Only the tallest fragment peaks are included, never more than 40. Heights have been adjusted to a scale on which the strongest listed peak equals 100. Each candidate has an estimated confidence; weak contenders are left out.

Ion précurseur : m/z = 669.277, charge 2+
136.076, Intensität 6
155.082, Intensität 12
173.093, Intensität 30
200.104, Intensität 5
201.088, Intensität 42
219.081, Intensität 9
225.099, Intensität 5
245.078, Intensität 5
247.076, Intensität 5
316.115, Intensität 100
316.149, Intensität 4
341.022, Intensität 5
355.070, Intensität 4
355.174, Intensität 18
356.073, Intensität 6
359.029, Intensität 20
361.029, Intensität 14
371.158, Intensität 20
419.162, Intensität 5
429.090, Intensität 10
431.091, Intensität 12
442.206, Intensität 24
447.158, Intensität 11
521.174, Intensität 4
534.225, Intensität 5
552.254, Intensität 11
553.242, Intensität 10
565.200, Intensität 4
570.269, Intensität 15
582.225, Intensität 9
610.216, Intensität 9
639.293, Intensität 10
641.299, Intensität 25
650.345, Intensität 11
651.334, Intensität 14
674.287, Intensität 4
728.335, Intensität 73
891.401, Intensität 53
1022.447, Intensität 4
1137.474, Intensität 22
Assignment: AEDMYSAQSHQA 99%
Mods: none; Calculated mass: 1336.5354 Da; Backbone bonds with an ion: 8 of 11; Organism: Homo sapiens
What each peak is: 136.076: imm Y; 173.093: a2; 200.104: y2-H2O; 201.088: b2; 219.081: internal-DM-CO; 225.099: internal-SH; 245.078: internal-ED; 247.076: internal-DM; 316.115: b3; 355.174: y3; 419.162: a4; 442.206: y4; 447.158: b4; 552.254: y5-H2O; 553.242: y5-NH3; 570.269: y5; 582.225: a5; 610.216: b5; 641.299: y6; 728.335: y7; 891.401: y8; 1022.447: y9; 1137.474: y10

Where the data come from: Sample source (organism): Homo sapiens. Fragmentation used: HCD.